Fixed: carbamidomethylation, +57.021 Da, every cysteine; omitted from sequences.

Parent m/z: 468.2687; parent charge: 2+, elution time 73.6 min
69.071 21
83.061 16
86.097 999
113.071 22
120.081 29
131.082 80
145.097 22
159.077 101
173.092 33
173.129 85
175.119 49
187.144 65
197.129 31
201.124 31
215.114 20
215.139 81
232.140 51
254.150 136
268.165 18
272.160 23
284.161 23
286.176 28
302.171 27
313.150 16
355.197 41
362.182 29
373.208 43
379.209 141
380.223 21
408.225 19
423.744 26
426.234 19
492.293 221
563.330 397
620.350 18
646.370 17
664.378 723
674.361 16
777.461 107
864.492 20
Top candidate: ASITALFGR
Confidence: 99%
Modifications: none | Monoisotopic mass: 934.5236 Da | Precursor mass error: -0.8 ppm | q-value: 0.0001
Fragment ions:
69.071 21 ?
83.061 16 ?
86.097 999 imm(L/I)
113.071 22 ?
120.081 29 imm(F)
131.082 80 a2
145.097 22 internal TA-CO
159.077 101 b2
173.092 33 internal TA
173.129 85 internal SI-CO
175.119 49 y1
187.144 65 internal IT-CO
197.129 31 internal IT-H2O
201.124 31 internal SI
215.114 20 y2-NH3
215.139 81 internal IT
232.140 51 y2
254.150 136 b3-H2O
268.165 18 internal ITA-H2O
272.160 23 b3
284.161 23 internal SIT-H2O
286.176 28 internal ITA
302.171 27 internal SIT
313.150 16 ?
355.197 41 b4-H2O
362.182 29 y3-NH3
373.208 43 b4
379.209 141 y3
380.223 21 ?
408.225 19 ?
423.744 26 y8-H2O^2
426.234 19 b5-H2O
492.293 221 y4
563.330 397 y5
620.350 18 ?
646.370 17 y6-H2O
664.378 723 y6
674.361 16 ?
777.461 107 y7
864.492 20 y8

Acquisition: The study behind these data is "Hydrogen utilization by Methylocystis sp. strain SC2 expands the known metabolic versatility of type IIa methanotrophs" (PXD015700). The biological material was derived from Methylocystis hydrogenophila. The sample: strain: SC2; material: cells. Protease used: trypsin. The data come from Q Exactive.